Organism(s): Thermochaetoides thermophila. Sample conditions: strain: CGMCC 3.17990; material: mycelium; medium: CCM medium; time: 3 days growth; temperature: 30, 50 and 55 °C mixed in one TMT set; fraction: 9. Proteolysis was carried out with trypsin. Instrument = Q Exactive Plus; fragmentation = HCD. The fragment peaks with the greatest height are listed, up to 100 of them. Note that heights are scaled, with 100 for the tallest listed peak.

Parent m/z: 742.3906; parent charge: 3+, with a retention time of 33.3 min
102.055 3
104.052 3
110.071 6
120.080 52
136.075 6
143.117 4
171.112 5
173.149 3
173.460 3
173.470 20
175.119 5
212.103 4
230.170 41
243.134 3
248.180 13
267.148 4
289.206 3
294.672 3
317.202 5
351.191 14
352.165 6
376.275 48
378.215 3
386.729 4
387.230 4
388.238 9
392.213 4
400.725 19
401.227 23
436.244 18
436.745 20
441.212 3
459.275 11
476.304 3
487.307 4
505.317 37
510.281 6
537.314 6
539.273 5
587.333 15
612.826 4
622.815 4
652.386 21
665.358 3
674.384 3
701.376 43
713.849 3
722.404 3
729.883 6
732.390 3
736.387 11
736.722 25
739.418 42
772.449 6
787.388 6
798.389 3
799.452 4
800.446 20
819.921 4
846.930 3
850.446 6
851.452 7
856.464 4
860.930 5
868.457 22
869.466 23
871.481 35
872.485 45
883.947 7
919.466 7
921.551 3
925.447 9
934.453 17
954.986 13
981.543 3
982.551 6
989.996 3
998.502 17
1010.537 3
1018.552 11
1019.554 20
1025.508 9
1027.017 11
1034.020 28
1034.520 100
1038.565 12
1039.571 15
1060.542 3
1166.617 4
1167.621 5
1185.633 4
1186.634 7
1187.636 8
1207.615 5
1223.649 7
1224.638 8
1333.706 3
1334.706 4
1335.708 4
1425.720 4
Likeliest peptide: not identified
Observed mass: 2224.150 Da